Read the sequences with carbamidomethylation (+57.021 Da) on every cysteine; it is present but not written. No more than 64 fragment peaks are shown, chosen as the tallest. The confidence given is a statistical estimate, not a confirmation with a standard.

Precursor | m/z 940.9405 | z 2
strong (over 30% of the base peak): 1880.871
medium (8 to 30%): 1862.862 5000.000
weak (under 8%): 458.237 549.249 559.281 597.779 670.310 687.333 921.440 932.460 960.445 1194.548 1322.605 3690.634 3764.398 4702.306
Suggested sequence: ETTNIQPHGGAWMPADR
ID confidence: 90%
Alternatives: none
Formula: C80H121N25O26S; Calculated monoisotopic mass: 1879.8635 Da; Precursor error: +1.6 ppm; Explained intensity: 82%; Cleavages seen: 5 of 16; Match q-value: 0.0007; Measured neutral mass: 1879.866 Da; Order not fixed by the main ion series: E1-I5, G9-M13, P14-R17
Annotated peaks: 1880.871 is precursor, 1194.548 is y11, 1322.605 is y12, 687.333 is b6, 549.249 is y10++, 458.237 is y4, 597.779 is y11++, 960.445 is y9, 559.281 is b5, 921.440 is b8, 670.310 is b6-NH3

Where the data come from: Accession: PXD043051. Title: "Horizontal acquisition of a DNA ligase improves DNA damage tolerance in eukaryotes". Sample origin: Adineta vaga. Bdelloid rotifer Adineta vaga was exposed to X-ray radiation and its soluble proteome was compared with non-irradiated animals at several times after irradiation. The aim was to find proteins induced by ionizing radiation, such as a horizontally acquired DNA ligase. The sample: material: whole animal soluble protein extract. Protease: trypsin. These spectra were measured on timsTOF Pro.